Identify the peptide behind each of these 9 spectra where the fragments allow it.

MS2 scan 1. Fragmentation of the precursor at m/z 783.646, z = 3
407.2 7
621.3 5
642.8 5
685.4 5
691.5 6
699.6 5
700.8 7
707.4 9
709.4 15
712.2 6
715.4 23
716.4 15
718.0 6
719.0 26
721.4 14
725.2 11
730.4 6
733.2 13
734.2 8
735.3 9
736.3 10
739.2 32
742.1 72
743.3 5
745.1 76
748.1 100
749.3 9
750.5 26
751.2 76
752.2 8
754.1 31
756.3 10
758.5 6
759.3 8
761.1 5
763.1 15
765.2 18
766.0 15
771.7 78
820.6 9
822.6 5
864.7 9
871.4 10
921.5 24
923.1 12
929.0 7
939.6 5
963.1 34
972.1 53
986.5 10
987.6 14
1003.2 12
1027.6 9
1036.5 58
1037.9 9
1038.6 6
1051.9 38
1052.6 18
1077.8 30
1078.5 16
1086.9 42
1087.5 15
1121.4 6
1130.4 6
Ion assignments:
mz,ion
407.2,y4
621.3,y6 +LT
820.6,y8 +AK
700.8,b11++
765.2,b12++ +E
921.5,b15++ +AKL
972.1,b16++ +T
1036.5,b17++ +E
1086.9,b18++ +T
725.2,b18+++
1130.4,b19++ +S
754.1,b19+++
756.3,b12-H2O++
923.1,b16-H3PO4++
963.1,b16-H2O++
987.6,b17-H3PO4++
1027.6,b17-H2O++
1037.9,b18-H3PO4++
1121.4,b19-H2O++
751.2,p-H3PO4+++
Top candidate: FSHS[+79.9663]YLS[+79.9663]DSDTEAKLTETSA 15%; or FSHS[+79.9663]YLSDS[+79.9663]DTEAKLTETSA 15%; or FS[+79.9663]HSYLS[+79.9663]DSDTEAKLTETSA 15%; or FS[+79.9663]HSYLSDS[+79.9663]DTEAKLTETSA 10%; or none of these 45%
Measured neutral mass: 2347.916 Da

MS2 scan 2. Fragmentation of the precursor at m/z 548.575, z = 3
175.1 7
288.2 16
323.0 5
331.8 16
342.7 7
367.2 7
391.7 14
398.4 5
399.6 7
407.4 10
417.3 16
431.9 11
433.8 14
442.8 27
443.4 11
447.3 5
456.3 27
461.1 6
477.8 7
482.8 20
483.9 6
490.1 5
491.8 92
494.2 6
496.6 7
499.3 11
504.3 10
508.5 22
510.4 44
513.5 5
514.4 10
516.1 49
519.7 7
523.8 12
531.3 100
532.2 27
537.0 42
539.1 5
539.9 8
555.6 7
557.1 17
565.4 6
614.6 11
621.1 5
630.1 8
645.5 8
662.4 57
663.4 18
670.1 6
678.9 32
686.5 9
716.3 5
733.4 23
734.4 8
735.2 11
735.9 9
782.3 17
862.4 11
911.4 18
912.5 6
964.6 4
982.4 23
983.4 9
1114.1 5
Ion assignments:
mz,ion
175.1,y1 +R
288.2,y2 +I
417.3,y3 +E
531.3,y4 +N
662.4,y5 +M
331.8,y5++
733.4,y6 +A
367.2,y6++
862.4,y7 +E
431.9,y7++
510.4,y12+++
782.3,b6
391.7,b6++
911.4,b7 +E
456.3,b7++
982.4,b8 +A
491.8,b8++
557.1,b9++ +M
614.6,b10++ +N
678.9,b11++ +E
735.2,b12++ +I
514.4,y4-NH3
342.7,b6-H3PO4++
407.4,b7-H3PO4++
447.3,b7-H2O++
442.8,b8-H3PO4++
482.8,b8-H2O++
508.5,b9-H3PO4++
565.4,b10-H3PO4++
630.1,b11-H3PO4++
686.5,b12-H3PO4++
516.1,p-H3PO4+++
532.2,y4 iso1
663.4,y5 iso1
734.4,y6 iso1
912.5,b7 iso1
983.4,b8 iso1
Top candidate: DTRS[+79.9663]IEEAMNEIR 70%; or DT[+79.9663]RSIEEAMNEIR 30%
Species: Mus musculus; Measured neutral mass: 1642.703 Da

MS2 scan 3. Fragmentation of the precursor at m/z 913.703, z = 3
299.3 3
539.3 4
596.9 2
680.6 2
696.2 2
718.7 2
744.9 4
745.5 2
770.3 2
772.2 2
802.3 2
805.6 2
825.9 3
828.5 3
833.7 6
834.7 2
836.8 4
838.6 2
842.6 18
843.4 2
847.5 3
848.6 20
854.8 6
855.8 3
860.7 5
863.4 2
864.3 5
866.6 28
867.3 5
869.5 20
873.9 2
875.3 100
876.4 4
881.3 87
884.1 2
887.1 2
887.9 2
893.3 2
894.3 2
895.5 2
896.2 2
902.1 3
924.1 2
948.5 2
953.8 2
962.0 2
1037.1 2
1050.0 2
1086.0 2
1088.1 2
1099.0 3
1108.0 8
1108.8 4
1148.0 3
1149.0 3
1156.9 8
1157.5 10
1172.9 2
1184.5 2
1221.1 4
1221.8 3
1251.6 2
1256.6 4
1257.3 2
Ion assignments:
mz,ion
539.3,y9++
596.9,y10++ +D
744.9,y12++ +S[+79.9663]E
802.3,y13++ +D
1156.9,y20++
1221.1,y21++ +K
1256.6,y22++ +A
299.3,b3 +NLA
1251.6,b12
896.2,b16++
836.8,y14-H3PO4++
1108.0,y20-H3PO4++
847.5,b16-H3PO4++
881.3,p-H3PO4+++
Top candidate: NLAKPGVTSTS[+79.9663]DS[+79.9663]EDEDDQEGEKK 55%; or NLAKPGVTS[+79.9663]TSDS[+79.9663]EDEDDQEGEKK 20%; or NLAKPGVT[+79.9663]STSDS[+79.9663]EDEDDQEGEKK 10%; or NLAKPGVTST[+79.9663]SDS[+79.9663]EDEDDQEGEKK 5%
Species: Mus musculus; Measured neutral mass: 2738.087 Da

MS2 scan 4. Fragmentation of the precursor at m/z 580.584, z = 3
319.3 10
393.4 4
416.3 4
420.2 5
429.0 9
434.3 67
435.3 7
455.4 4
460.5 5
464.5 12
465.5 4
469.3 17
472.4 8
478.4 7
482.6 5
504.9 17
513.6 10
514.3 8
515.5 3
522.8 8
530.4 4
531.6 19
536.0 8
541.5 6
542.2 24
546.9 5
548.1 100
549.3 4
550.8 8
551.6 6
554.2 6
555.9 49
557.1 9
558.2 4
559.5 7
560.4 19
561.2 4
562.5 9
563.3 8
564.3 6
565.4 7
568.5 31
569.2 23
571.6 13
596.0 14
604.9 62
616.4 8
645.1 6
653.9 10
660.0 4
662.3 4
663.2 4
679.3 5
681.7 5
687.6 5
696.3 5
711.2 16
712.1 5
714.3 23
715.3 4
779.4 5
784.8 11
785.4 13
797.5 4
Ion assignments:
mz,ion
319.3,y3 +GSR
434.3,y4 +D
714.3,y6 +S[+79.9663]I
785.4,y7 +A
429.0,y8++ +A
797.5,b7
711.2,b13++
616.4,y6-H3PO4
469.3,b9-H2O++
504.9,b10-H2O++
604.9,b12-H3PO4++
653.9,b12++ or y12-H2O++
548.1,p-H3PO4+++
435.3,y4 iso1
715.3,y6 iso1
Top candidate: SRTAS[+79.9663]LTSAAS[+79.9663]IDGSR 40%; or S[+79.9663]RTASLTSAAS[+79.9663]IDGSR 30%; or SRT[+79.9663]ASLTSAAS[+79.9663]IDGSR 15%
Species: Mus musculus; Measured neutral mass: 1738.730 Da

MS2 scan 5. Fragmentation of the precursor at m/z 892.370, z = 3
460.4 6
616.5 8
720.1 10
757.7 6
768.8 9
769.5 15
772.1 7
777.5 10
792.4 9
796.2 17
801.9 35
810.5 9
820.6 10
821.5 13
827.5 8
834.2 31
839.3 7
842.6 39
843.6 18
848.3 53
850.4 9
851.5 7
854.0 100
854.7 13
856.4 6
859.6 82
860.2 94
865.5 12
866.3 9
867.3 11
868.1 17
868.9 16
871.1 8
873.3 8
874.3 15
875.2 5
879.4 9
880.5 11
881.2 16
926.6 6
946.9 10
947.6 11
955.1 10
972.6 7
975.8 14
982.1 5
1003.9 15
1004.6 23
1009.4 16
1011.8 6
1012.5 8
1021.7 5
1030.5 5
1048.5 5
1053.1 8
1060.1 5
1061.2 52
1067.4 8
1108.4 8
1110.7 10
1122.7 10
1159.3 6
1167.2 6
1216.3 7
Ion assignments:
mz,ion
460.4,y4
616.5,y6 +GV
842.6,y8 +PE
720.1,y12++
946.9,y16++
975.8,y17++ +G
1003.9,y18++ +G
1061.2,y19++ +N
1110.7,y20++ +V
880.5,b9
1030.5,b18++
926.6,y17-H3PO4++
955.1,y18-H3PO4++
777.5,b14++ or y13++
834.2,y14++ or b15++
1009.4,y9 or b10
1122.7,y10 or b11
859.6,p-H3PO4+++
843.6,y8 iso1
Top candidate: S[+79.9663]SSNVNGGPELDRC[+57.0215]LS[+79.9663]PEGVNGNR 40%; or SS[+79.9663]SNVNGGPELDRC[+57.0215]LS[+79.9663]PEGVNGNR 30%; or SSS[+79.9663]NVNGGPELDRC[+57.0215]LS[+79.9663]PEGVNGNR 30%
Species: Mus musculus; Measured neutral mass: 2674.088 Da

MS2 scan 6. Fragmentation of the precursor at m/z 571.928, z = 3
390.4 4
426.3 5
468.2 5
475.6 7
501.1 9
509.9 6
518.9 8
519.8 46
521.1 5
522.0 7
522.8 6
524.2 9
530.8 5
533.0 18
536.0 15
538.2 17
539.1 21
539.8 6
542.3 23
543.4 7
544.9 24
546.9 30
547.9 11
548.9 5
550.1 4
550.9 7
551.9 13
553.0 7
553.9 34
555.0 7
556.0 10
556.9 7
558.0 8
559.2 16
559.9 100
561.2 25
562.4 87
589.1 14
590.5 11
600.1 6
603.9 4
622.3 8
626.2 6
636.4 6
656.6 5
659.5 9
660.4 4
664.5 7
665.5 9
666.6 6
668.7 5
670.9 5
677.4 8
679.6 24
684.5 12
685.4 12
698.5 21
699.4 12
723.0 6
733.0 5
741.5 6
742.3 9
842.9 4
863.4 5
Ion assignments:
mz,ion
590.5,y5
677.4,y6 +S
863.4,b8
562.4,b11++ +SSS
468.2,b5-H3PO4
553.9,b11-H2O++
Top candidate: SST[+79.9663]PLPTVSSSAENTR 35%; or S[+79.9663]STPLPTVSSSAENTR 25%; or SS[+79.9663]TPLPTVSSSAENTR 25%; or none of these 15%
Species: Mus musculus; Measured neutral mass: 1712.762 Da

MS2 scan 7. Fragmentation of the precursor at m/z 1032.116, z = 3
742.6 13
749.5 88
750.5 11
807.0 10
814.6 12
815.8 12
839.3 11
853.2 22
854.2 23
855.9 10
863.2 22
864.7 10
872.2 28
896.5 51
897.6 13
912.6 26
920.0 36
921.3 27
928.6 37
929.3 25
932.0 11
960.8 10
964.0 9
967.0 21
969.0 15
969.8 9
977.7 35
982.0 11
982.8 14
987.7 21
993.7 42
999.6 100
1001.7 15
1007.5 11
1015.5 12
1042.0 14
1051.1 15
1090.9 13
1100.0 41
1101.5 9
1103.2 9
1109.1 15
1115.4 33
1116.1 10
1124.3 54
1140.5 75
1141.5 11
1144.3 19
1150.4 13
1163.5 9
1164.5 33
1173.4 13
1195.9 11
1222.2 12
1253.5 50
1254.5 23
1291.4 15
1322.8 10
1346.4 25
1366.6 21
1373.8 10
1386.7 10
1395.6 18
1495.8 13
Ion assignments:
mz,ion
749.5,y7
896.5,y8 +F
1140.5,y10 +DE
1253.5,y11 +I
1366.6,y12 +I
1495.8,y13 +E
864.7,b14++
921.3,b15++ +I
977.7,b16++ +I
1100.0,b18++ +DE
1395.6,b23++
1291.4,b11-H3PO4
815.8,b14-H3PO4++
1051.1,b18-H3PO4++
1164.5,b19-H2O++
1124.3,b10-H3PO4 or b19-H3PO4++
1173.4,b19++ or b20-H3PO4++
1222.2,b20++ or b10
999.6,p-H3PO4+++
750.5,y7 iso1
897.6,y8 iso1
1141.5,y10 iso1
1254.5,y11 iso1
Top candidate: MKES[+79.9663]ETFSDSS[+79.9663]PIEIIDEFPTFVSAK 20%; or MKESETFS[+79.9663]DSS[+79.9663]PIEIIDEFPTFVSAK 15%; or MKES[+79.9663]ETFSDS[+79.9663]SPIEIIDEFPTFVSAK 15%; or MKESETFS[+79.9663]DS[+79.9663]SPIEIIDEFPTFVSAK 10%; or none of these 40%
Measured neutral mass: 3093.326 Da

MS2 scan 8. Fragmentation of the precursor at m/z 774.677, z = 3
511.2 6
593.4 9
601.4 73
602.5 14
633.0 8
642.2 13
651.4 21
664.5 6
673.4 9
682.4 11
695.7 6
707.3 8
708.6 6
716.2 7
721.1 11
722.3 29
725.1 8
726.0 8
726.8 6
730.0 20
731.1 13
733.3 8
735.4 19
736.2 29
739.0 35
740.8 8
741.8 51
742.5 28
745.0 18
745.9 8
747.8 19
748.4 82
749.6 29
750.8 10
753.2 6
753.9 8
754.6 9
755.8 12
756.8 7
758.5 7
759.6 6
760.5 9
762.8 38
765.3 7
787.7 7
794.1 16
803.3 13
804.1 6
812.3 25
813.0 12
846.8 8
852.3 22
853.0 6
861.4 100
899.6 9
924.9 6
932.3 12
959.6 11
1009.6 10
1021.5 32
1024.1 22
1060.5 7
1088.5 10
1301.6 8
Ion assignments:
mz,ion
601.4,y5
748.4,y6 +F
861.4,y7 +L
1021.5,y8 +C[+57.0215]
511.2,y8++
695.7,y11++ +S[+79.9663]TT
753.2,y12++ +D
803.3,y13++ +V
1009.6,y17++
673.4,y17+++
755.8,y19+++ +SC[+57.0215]
932.3,b9
1301.6,b12 +S[+79.9663]TT
651.4,b12++
787.7,b14++ +C[+57.0215]L
959.6,b17++ +FPV
1024.1,b18++ +E
1088.5,b19++ +E
642.2,b12-H2O++
682.4,b13-H3PO4++
722.3,b13-H2O++
739.0,b14-H3PO4++
812.3,b15-H3PO4++
741.8,p-H3PO4+++
749.6,y6 iso1
Top candidate: GSC[+57.0215]GLSRVDS[+79.9663]TTC[+57.0215]LFPVEEK 80%; or GSC[+57.0215]GLSRVDST[+79.9663]TC[+57.0215]LFPVEEK 10%
Species: Mus musculus; Measured neutral mass: 2321.009 Da

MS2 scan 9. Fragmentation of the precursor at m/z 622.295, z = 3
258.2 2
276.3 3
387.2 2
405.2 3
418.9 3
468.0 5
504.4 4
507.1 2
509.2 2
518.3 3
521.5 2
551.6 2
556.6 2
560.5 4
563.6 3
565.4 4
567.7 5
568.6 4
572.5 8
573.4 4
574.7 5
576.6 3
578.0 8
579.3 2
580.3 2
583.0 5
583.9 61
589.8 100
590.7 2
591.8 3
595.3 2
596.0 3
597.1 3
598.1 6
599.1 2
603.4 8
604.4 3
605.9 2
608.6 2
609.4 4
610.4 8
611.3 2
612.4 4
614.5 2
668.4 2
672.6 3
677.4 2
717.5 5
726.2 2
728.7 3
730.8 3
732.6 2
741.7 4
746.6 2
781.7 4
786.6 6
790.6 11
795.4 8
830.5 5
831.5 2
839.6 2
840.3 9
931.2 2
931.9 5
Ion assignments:
mz,ion
276.3,y2 +EK
405.2,y3 +E
504.4,y4 +V
603.4,y5 +V
717.5,y6 +N
830.5,y7 +L
790.6,y13++
840.3,y14++ +V
583.9,y15+++ +A
668.4,b6
518.3,b9++ +HET
795.4,b14++
578.0,y15-H2O+++
418.9,b8-H3PO4++
583.0,b11-H3PO4++
589.8,p-H3PO4+++
604.4,y5 iso1
831.5,y7 iso1
Top candidate: DAVKS[+79.9663]SHETLNVVEEK 55%; or DAVKSS[+79.9663]HETLNVVEEK 40%
Species: Mus musculus; Measured neutral mass: 1863.863 Da

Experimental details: The origin of the sample is Mus musculus. The proteins had been digested by trypsin. Data were collected on LTQ Orbitrap. Fragment masses are of low resolution, good to about 0.5 m/z.